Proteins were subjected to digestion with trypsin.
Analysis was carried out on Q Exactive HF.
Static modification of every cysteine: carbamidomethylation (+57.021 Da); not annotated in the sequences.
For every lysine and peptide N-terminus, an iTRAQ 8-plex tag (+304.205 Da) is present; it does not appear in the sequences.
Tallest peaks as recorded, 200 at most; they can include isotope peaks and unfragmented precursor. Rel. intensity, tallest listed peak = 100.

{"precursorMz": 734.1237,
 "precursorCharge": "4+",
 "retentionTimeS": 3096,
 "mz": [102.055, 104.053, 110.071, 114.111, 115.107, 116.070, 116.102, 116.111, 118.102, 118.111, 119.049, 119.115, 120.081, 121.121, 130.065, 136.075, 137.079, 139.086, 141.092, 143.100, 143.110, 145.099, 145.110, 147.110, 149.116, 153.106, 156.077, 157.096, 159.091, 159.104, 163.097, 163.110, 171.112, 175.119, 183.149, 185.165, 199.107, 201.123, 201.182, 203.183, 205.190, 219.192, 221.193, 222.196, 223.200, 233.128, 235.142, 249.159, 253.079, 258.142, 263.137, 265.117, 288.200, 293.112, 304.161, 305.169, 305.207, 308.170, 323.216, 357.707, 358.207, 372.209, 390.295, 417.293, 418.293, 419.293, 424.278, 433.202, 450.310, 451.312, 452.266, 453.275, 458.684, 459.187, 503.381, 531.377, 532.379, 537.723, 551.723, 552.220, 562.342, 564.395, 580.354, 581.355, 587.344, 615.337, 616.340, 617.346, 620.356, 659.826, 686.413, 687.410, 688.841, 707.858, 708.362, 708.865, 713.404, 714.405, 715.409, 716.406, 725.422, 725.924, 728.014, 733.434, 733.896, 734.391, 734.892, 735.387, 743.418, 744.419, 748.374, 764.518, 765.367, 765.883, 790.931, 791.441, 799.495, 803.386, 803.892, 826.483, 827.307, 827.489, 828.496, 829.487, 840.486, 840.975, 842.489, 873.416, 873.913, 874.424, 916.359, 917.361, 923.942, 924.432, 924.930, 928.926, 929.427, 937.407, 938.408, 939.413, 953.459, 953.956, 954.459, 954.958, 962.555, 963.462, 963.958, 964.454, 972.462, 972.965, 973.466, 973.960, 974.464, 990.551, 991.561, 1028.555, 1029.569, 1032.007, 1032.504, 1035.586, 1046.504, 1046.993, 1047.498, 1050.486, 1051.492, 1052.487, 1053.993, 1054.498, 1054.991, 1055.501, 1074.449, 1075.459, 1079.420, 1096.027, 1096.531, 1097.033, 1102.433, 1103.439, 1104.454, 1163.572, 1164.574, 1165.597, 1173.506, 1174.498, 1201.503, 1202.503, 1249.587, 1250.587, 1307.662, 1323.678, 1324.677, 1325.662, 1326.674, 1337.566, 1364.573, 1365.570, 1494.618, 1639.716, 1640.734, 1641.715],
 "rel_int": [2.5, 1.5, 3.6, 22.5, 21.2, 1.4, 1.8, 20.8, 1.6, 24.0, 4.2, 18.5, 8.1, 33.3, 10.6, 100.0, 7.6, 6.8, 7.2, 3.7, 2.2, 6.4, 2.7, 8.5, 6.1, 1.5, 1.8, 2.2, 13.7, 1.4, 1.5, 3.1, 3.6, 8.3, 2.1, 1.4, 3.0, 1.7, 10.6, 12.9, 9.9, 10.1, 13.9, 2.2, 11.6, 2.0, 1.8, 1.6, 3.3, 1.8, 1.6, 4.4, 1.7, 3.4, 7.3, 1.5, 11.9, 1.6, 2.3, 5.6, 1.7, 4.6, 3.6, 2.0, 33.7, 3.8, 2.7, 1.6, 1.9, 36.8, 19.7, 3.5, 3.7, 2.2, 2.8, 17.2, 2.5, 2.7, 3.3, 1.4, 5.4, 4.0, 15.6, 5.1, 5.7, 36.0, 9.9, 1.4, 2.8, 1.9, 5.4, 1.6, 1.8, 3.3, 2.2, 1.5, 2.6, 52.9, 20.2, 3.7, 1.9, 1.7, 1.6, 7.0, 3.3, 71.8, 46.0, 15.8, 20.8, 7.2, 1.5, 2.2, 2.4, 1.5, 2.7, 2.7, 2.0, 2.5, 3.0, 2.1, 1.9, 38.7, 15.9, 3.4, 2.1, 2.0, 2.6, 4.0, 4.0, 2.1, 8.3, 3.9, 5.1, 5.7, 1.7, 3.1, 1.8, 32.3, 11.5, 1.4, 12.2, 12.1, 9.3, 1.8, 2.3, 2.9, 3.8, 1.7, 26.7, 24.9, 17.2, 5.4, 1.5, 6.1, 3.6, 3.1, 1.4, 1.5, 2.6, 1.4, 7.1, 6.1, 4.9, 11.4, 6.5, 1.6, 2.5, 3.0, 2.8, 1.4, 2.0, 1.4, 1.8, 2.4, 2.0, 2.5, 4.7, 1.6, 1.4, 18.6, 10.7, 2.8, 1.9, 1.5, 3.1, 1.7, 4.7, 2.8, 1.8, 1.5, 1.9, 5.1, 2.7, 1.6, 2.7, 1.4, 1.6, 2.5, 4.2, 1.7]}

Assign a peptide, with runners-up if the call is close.
FYVLYPTSEDRDDWVYEK - very strong, 99%

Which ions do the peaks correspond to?
102.055 Imm-E; 114.111 reporter; 115.107 reporter; 116.102 reporter; 116.111 reporter; 118.102 reporter; 118.111 reporter; 119.115 reporter; 121.121 reporter; 136.075 Imm-Y; 137.079 Imm-Y isotope; 159.091 Imm-W; 171.112 int. PT-CO; 199.107 int. PT; 235.142 int. YV-CO; 263.137 int. YV; 265.117 int. YE-CO; 293.112 int. YE; 305.207 cleaved tag; 372.209 y(3)^2+; 424.278 a(1); 451.312 y(1); 562.342 y(2)-H2O; 580.354 y(2); 581.355 y(2) isotope; 587.344 a(2); 615.337 b(2); 616.340 b(2) isotope; 617.346 b(2) 2nd isotope; 686.413 a(3); 687.410 a(3) isotope; 707.858 y(8)^2+; 708.362 y(8)^2+ isotope; 708.865 y(8)^2+ 2nd isotope; 714.405 b(3); 715.409 b(3) isotope; 716.406 b(3) 2nd isotope; 725.422 y(3)-H2O; 743.418 y(3); 744.419 y(3) isotope; 765.367 y(9)^2+; 799.495 a(4); 827.489 b(4); 828.496 b(4) isotope; 842.489 y(4); 873.416 y(11)^2+; 873.913 y(11)^2+ isotope; 923.942 y(12)^2+; 953.459 b(13)^2+; 953.956 b(13)^2+ isotope; 954.459 b(13)^2+ 2nd isotope; 954.958 b(13)^2+ 3rd isotope; 962.555 a(5); 963.462 y(13)-H2O^2+; 963.958 y(13)-NH3^2+; 964.454 y(13)-NH3^2+ isotope; 972.462 y(13)^2+; 972.965 y(13)^2+ isotope; 973.466 y(13)^2+ 2nd isotope; 973.960 y(13)^2+ 3rd isotope; 990.551 b(5); 991.561 b(5) isotope; 1028.555 y(5); 1046.504 b(14)^2+; 1053.993 y(14)^2+; 1054.498 y(14)^2+ isotope; 1054.991 y(14)^2+ 2nd isotope; 1055.501 y(14)^2+ 3rd isotope; 1096.027 b(15)^2+; 1096.531 b(15)^2+ isotope; 1097.033 b(15)^2+ 2nd isotope